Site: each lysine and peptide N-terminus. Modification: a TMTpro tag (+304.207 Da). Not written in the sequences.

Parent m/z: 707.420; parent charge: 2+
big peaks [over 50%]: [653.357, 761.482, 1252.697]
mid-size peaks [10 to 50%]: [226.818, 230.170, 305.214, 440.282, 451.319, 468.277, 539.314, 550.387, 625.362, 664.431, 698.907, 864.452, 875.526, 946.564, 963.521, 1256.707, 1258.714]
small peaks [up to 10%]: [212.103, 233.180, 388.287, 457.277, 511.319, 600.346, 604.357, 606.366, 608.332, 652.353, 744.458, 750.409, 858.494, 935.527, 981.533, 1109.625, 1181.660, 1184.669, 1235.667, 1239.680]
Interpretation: YANPNVK, secure, 99%
Formula: C52[13C]14H106N12[15N]4O17 | Calculated mass: 1412.8273 Da | Explained intensity: 69% | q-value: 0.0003 | Taxon: Bdellovibrio bacteriovorus | Precursor neutral mass: 1412.825 Da | Order not fixed by the main ion series: none
Ions assigned: 212.10 is int(NP); 305.21 is tag ion; 440.28 is a1; 451.32 is y1; 468.28 is b1; 511.32 is a2; 539.31 is b2; 550.39 is y2; 625.36 is a3; 653.36 is b3; 664.43 is y3; 698.91 is prec-NH3²⁺; 744.46 is y4-NH3; 750.41 is b4; 761.48 is y4; 858.49 is y5-NH3; 864.45 is b5; 875.53 is y5; 935.53 is a6; 946.56 is y6; 963.52 is b6

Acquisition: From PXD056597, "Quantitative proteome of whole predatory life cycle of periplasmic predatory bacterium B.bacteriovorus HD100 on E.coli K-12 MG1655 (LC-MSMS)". Sample origin: Bdellovibrio bacteriovorus HD100. Sample details: strain: HD100 and K-12 MG1655; material: cell pellet; genotype: wild type; medium: Ca/HEPES buffer. Cleaved with trypsin. These spectra were measured on Orbitrap Fusion Lumos.